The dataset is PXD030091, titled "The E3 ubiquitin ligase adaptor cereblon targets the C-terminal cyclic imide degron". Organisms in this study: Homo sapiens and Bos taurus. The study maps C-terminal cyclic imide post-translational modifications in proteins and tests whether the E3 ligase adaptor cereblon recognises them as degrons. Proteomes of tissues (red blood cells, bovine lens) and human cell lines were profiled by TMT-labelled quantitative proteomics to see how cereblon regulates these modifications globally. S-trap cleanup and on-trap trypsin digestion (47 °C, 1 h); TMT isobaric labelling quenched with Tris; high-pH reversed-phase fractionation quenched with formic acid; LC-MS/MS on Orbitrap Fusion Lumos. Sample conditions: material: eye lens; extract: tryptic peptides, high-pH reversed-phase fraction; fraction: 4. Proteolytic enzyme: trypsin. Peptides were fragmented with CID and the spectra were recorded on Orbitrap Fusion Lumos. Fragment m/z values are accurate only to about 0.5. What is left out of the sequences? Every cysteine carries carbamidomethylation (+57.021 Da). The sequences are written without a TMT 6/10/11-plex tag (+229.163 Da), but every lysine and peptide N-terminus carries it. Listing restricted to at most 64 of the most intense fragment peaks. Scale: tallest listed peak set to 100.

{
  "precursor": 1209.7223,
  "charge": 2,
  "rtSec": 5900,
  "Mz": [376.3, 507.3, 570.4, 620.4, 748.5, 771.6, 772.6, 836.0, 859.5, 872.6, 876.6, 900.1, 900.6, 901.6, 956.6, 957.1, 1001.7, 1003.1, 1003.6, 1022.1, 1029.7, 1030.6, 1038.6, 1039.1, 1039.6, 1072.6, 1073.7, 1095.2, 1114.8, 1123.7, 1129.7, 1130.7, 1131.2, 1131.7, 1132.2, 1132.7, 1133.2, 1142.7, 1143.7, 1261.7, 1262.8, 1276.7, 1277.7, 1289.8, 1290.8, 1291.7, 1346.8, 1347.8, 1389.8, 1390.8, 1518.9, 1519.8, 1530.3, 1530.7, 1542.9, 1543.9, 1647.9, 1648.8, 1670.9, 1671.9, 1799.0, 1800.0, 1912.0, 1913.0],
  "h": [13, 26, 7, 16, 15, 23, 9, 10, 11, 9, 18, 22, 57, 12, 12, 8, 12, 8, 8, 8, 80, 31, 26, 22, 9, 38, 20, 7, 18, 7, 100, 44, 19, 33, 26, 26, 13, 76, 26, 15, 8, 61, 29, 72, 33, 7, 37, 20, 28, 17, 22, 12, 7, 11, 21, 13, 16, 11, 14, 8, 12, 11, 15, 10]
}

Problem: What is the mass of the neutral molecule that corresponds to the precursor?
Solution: The calculation (m/z − 1.00728) × 2 returns 2417.430 Da.

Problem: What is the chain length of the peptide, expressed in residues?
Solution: Length: 15 residues.

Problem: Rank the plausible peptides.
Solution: IAKEEIFGPVQQIMK (99%)

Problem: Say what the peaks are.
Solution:
376.3,y1
507.3,y2
620.4,y3
748.5,y4
771.6,b3
772.6,b3 M+1
836.0,b11^2+
859.5,y5-17
872.6,a4
876.6,y5
900.1,b12^2+
900.6,b4
901.6,b4 M+1
956.6,b13^2+
1001.7,a5
1003.6,y13^2+
1022.1,b14^2+
1029.7,b5
1030.6,b5 M+1
1038.6,y14^2+
1072.6,y7
1073.7,y7 M+1
1114.8,a6
1129.7,y8
1130.7,y8 M+1
1142.7,b6
1143.7,b6 M+1
1276.7,y9
1277.7,y9 M+1
1289.8,b7
1290.8,b7 M+1
1346.8,b8
1347.8,b8 M+1
1389.8,y10
1390.8,y10 M+1
1518.9,y11
1519.8,y11 M+1
1542.9,b10
1543.9,b10 M+1
1647.9,y12
1648.8,y12 M+1
1670.9,b11
1671.9,b11 M+1
1799.0,b12
1800.0,b12 M+1
1912.0,b13
1913.0,b13 M+1

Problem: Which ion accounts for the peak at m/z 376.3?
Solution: mz=376.3; ion=y1; description=the last residue (K), charge 1+

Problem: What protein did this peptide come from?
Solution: Aldehyde dehydrogenase 1A1 (ALDH1A1, P00352, Homo sapiens), residues 396 to 410 (other genes whose proteins hold it: 1).

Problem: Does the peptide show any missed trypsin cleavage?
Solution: Count: 1. Location: after K3.

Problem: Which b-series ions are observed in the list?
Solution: b3, b4, b5, b6, b7, b8, b10, b11, b12, b13 and b14.